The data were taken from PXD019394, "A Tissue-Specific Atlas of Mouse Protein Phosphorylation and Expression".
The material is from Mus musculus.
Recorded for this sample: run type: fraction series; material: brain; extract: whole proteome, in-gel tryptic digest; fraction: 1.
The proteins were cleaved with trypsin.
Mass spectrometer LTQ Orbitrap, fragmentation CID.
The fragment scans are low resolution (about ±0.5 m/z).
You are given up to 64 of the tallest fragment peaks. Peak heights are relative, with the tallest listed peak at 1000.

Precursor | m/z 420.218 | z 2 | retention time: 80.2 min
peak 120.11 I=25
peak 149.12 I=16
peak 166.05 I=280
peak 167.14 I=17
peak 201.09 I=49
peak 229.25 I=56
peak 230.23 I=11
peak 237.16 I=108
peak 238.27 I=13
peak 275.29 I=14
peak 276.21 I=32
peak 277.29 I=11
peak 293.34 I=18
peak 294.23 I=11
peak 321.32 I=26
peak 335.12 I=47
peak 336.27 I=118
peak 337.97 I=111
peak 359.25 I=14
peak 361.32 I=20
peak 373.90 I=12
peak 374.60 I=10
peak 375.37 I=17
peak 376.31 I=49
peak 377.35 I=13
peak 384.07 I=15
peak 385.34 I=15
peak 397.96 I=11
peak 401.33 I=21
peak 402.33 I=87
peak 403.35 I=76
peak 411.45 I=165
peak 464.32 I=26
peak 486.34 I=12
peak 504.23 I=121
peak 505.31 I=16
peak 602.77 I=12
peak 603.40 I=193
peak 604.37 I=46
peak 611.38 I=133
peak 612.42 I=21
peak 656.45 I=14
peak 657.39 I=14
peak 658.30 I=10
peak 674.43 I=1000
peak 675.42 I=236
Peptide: DLFQVAF
Estimated probability: 0.99
Other candidates: n/a
Molecular formula: C41H58N8O11
Explained intensity: 79%
Bonds covered: 5 of 6
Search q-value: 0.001
From protein: Cytoplasmic dynein 1 heavy chain 1 (Dync1h1, Q9JHU4)
Protein positions: 3860-3866
Specificity: one end was not made by the enzyme
Order not shown by the fragments: D1-L2
Fragment matches: Imm-F at 120.11; y1 at 166.05; a2 at 201.09; b2 at 229.25; y2 at 237.16; y3 at 336.27; b3 at 376.31; b3 isotope at 377.35; precursor-H2O++ at 411.45; y4 at 464.32; b4 at 504.23; b4 isotope at 505.31; b5 at 603.40; b5 isotope at 604.37; y5 at 611.38; y5 isotope at 612.42; b6 at 674.43; b6 isotope at 675.42